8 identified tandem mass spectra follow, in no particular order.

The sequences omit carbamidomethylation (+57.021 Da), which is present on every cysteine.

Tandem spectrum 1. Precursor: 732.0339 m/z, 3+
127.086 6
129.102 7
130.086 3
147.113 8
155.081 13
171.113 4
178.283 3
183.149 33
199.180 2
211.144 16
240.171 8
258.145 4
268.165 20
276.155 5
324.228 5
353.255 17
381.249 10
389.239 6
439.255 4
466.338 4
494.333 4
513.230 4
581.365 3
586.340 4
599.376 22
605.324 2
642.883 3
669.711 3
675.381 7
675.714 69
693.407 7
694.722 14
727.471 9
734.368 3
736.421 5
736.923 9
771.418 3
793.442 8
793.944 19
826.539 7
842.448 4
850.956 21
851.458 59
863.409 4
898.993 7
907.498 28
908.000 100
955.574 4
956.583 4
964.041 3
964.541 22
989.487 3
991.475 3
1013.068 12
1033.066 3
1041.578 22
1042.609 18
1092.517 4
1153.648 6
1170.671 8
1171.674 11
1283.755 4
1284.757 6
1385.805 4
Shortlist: {"IRMEQLMSITQEETESLR": "probable"}
Formula: C90H156N26O33S2
Intensity explained: 4%
Taxon: Homo sapiens
Residues the ladder does not order: I1-L6, M7-S8, T14-R18
What each peak is: {"b2-NH3++": 127.086, "y5+": 605.324, "y6+": 734.368, "b6+": 771.418, "y7+": 863.409, "b8+": 989.487, "y8+": 991.475, "y9+": 1092.517}

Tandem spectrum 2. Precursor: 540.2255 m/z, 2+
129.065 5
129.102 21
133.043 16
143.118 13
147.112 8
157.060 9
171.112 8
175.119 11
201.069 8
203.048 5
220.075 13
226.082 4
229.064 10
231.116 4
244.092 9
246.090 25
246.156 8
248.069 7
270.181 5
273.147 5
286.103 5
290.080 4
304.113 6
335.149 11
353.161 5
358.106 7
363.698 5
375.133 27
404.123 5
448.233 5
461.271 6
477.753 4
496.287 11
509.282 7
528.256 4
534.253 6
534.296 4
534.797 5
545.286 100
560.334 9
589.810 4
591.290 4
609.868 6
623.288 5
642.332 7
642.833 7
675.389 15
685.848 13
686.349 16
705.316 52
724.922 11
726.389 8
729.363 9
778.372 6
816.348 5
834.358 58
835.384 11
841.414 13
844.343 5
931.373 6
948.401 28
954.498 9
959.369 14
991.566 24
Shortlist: {"MNECPICR": "confident"}
Formula: C41H70N14O14S3
Intensity explained: 52%
Taxon: Homo sapiens
Residues the ladder does not order: none
What each peak is: {"immonium C(cam)": 133.043, "y1+": 175.119, "internal NE-H2O": 226.082, "b2-NH3+": 229.064, "internal NE": 244.092, "b2+": 246.090, "y4++": 273.147, "internal EC": 290.080, "y2+": 335.149, "y5++": 353.161, "b3-NH3+": 358.106, "b3+": 375.133, "internal NEC": 404.123, "y3+": 448.233, "y4-NH3+": 528.256, "y4+": 545.286, "y5+": 705.316, "y6-H2O+": 816.348, "y6+": 834.358, "y7-NH3+": 931.373, "y7+": 948.401}

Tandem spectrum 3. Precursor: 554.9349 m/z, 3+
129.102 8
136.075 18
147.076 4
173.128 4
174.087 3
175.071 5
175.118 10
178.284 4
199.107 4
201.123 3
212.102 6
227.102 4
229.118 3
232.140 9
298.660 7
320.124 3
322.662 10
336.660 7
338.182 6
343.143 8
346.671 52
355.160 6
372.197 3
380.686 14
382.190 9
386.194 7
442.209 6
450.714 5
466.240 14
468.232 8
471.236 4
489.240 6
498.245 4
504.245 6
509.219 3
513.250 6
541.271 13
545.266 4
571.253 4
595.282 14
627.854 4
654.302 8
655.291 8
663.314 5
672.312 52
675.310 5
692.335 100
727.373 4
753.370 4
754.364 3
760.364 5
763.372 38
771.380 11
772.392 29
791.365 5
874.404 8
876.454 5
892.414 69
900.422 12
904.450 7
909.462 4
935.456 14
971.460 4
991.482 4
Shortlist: {"NSKPNMVEAPEQYR": "confident"}
Formula: C70H111N21O24S
Intensity explained: 74%
Taxon: Homo sapiens
Residues the ladder does not order: N1-N5
What each peak is: {"immonium Y": 136.075, "a2+": 174.087, "y1+": 175.118, "internal PE-CO": 199.107, "internal VE-CO": 201.123, "internal PN": 212.102, "internal PE": 227.102, "internal VE": 229.118, "b6++": 336.660, "y2+": 338.182, "internal PNM": 343.143, "y5++": 346.671, "internal PEQ": 355.160, "y6++": 382.190, "b7++": 386.194, "internal PNMV": 442.209, "b8++": 450.714, "y3+": 466.240, "internal KPNM": 471.236, "b5+": 541.271, "internal PNMVE": 571.253, "y4+": 595.282, "b6-H2O+": 654.302, "b6-NH3+": 655.291, "b12++": 663.314, "b6+": 672.312, "y5-NH3+": 675.310, "y5+": 692.335, "b7-H2O+": 753.370, "y6+": 763.372, "b7+": 771.380, "y7-H2O+": 874.404, "y7+": 892.414, "b8+": 900.422, "b9+": 971.460, "y8+": 991.482}

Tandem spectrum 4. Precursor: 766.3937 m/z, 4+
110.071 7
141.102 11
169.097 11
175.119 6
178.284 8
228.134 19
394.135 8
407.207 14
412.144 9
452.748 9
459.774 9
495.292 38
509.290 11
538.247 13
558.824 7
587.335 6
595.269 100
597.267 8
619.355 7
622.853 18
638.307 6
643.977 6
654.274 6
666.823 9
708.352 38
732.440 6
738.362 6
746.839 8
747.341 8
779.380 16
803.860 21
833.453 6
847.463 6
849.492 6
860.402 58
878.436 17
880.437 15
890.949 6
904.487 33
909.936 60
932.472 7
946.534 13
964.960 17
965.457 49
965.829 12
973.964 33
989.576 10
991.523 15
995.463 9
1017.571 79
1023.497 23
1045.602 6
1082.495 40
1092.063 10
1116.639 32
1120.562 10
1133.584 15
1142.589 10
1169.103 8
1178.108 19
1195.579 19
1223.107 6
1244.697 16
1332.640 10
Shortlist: {"APVTLHLDGIVQVLNCHLSDTAIGMMTR": "confident"}
Formula: C131H220N38O40S3
Intensity explained: 80%
Taxon: Homo sapiens
Residues the ladder does not order: A1-P2, T4-H6, M26-T27
What each peak is: {"immonium H": 110.071, "a2+": 141.102, "b2+": 169.097, "y1+": 175.119, "internal VQ": 228.134, "y3+": 407.207, "b9++": 452.748, "b10++": 509.290, "y4+": 538.247, "b11++": 558.824, "y5+": 595.269, "b6+": 619.355, "b12++": 622.853, "y12++": 666.823, "y6+": 708.352, "b7+": 732.440, "y13++": 746.839, "y13++ 13C": 747.341, "y14++": 803.860, "b8+": 847.463, "y15++": 860.402, "y8+": 880.437, "b9+": 904.487, "y16++": 909.936, "y25+++": 932.472, "y17-H2O++": 964.960, "y17-NH3++": 965.457, "y17++": 973.964, "a10+": 989.576, "y9+": 995.463, "b10+": 1017.571, "y18++": 1023.497, "y10+": 1082.495, "b20++": 1092.063, "b11+": 1116.639, "b21-H2O++": 1133.584, "b21++": 1142.589, "b22-H2O++": 1169.103, "b22++": 1178.108, "y11+": 1195.579, "b12+": 1244.697, "y12+": 1332.640}

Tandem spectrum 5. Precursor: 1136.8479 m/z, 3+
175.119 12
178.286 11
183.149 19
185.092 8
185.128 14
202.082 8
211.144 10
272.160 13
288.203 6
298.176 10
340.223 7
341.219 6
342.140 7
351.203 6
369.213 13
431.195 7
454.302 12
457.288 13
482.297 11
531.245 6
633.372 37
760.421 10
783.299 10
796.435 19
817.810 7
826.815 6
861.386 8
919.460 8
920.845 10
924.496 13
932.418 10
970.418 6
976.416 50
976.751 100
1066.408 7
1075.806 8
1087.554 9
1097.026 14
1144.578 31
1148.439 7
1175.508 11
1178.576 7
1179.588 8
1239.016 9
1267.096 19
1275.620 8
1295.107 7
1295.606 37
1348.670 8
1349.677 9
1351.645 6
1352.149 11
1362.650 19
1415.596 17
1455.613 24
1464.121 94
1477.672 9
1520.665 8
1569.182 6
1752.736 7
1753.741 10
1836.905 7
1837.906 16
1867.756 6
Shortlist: {"LASPLPPQEASNHAQDCDDSMGYQYPFTLR": "confident"}
Formula: C147H218N40O50S2
Intensity explained: 50%
Taxon: Homo sapiens
Residues the ladder does not order: L1-A2, P7-Q15, C17-D18, P26-T28
What each peak is: {"y1+": 175.119, "internal PL-CO": 183.149, "internal SP": 185.092, "b2+": 185.128, "internal SN": 202.082, "internal PL": 211.144, "b3+": 272.160, "y2+": 288.203, "internal SPL": 298.176, "a4+": 341.219, "b4-H2O+": 351.203, "b4+": 369.213, "a5+": 454.302, "b5+": 482.297, "y5+": 633.372, "y6+": 796.435, "y7+": 924.496, "y8+": 1087.554, "y9+": 1144.578, "y10+": 1275.620, "y11+": 1362.650, "y24++": 1415.596, "y25-NH3++": 1455.613, "y25++": 1464.121, "y12+": 1477.672, "y26++": 1520.665, "y27++": 1569.182, "y14+": 1752.736, "y14+ 13C": 1753.741, "y15+": 1867.756}

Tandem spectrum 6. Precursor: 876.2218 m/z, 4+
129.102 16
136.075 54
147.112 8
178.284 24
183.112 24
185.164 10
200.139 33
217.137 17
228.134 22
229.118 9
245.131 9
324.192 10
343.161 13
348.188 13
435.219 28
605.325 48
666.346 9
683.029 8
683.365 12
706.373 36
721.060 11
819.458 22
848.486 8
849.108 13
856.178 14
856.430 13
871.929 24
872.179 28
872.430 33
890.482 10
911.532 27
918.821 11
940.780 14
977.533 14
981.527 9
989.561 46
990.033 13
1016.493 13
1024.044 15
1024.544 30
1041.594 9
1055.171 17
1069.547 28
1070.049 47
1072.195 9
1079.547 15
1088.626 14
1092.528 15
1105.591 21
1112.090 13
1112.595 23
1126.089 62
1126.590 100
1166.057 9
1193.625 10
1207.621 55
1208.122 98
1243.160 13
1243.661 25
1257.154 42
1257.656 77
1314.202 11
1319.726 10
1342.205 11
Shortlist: {"MLGNLLRPPYERPELPTCLYVIGLTGISGSGK": "probable"}
Formula: C157H257N41O45S2
Intensity explained: 56%
Taxon: Homo sapiens
Residues the ladder does not order: M1-L2, G3-L15, P16-C18, I22-G23, G26-I27, G29-G31
What each peak is: {"y1-H2O+": 129.102, "immonium Y": 136.075, "y1+": 147.112, "a2+": 217.137, "b2+": 245.131, "y4+": 348.188, "y5+": 435.219, "y7+": 605.325, "y8+": 706.373, "y9+": 819.458, "b15++": 890.482, "y11+": 989.561, "b18++": 1069.547, "b18++ 13C": 1070.049, "y12+": 1088.626, "b19++": 1126.089, "b19++ 13C": 1126.590, "b20++": 1207.621, "b20++ 13C": 1208.122, "b21++": 1257.154, "b21++ 13C": 1257.656, "b23++": 1342.205}

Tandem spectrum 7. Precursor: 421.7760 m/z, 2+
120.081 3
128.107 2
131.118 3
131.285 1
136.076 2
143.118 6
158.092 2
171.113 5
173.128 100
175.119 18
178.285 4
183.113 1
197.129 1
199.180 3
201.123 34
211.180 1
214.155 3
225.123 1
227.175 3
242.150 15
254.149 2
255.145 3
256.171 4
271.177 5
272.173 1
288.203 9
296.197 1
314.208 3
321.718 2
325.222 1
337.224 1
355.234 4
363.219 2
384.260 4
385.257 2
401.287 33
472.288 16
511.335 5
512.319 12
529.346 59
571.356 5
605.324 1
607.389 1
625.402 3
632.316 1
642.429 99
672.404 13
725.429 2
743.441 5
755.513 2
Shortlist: {"SLLQILR": "confident"}
Formula: C38H71N11O10
Intensity explained: 82%
Taxon: Homo sapiens
Residues the ladder does not order: none
What each peak is: {"y1-NH3+": 158.092, "a2+": 173.128, "y1+": 175.119, "b2-H2O+": 183.113, "internal LL-CO": 199.180, "b2+": 201.123, "internal LQ-CO": 214.155, "internal LL": 227.175, "internal LQ": 242.150, "y2-NH3+": 271.177, "y2+": 288.203, "b3-H2O+": 296.197, "b3+": 314.208, "y5++": 321.718, "internal LLQ": 355.234, "y3-NH3+": 384.260, "y3+": 401.287, "y4-H2O+": 511.335, "y4-NH3+": 512.319, "y4+": 529.346, "y5-NH3+": 625.402, "y5+": 642.429, "y6+": 755.513}

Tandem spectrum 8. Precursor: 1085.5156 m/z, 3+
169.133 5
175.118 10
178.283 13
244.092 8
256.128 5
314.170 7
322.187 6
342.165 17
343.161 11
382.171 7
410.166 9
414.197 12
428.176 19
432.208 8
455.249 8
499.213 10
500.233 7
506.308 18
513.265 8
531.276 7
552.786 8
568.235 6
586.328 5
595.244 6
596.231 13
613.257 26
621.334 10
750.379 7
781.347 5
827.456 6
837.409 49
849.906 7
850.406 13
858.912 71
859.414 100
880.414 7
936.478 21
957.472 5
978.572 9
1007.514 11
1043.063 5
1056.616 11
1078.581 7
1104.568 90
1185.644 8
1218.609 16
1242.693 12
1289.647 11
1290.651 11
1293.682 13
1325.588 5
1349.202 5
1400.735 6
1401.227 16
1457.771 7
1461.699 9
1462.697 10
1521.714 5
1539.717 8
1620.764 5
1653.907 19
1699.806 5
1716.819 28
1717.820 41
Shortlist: {"SSSVAVGNDFGFSSPVPGTGDANPAVSEDALFR": "probable"}
Formula: C141H212N38O51
Intensity explained: 68%
Taxon: Homo sapiens
Residues the ladder does not order: S1-A5, G7-V16, P17-T19, G20-D21, A30-L31
What each peak is: {"y1+": 175.118, "b3-H2O+": 244.092, "internal PGT": 256.128, "y2+": 322.187, "b4-H2O+": 343.161, "b5-H2O+": 414.197, "internal PGTGD": 428.176, "b5+": 432.208, "internal PGTGDA": 499.213, "y4+": 506.308, "b6-H2O+": 513.265, "b6+": 531.276, "y10++": 552.786, "y5+": 621.334, "y6+": 750.379, "y7+": 837.409, "y17-H2O++": 849.906, "y17-NH3++": 850.406, "y17++": 858.912, "y17++ 13C": 859.414, "y8+": 936.478, "y9+": 1007.514, "y10+": 1104.568, "y11+": 1218.609, "y12+": 1289.647, "y12+ 13C": 1290.651, "y14+": 1461.699, "y14+ 13C": 1462.697, "y17+": 1716.819, "y17+ 13C": 1717.820}

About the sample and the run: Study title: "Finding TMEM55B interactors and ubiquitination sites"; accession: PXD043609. The sample was sourced from Homo sapiens. Proteolytic enzyme: trypsin. The fragmentation method was HCD, and the measurements were made on Orbitrap Fusion Lumos.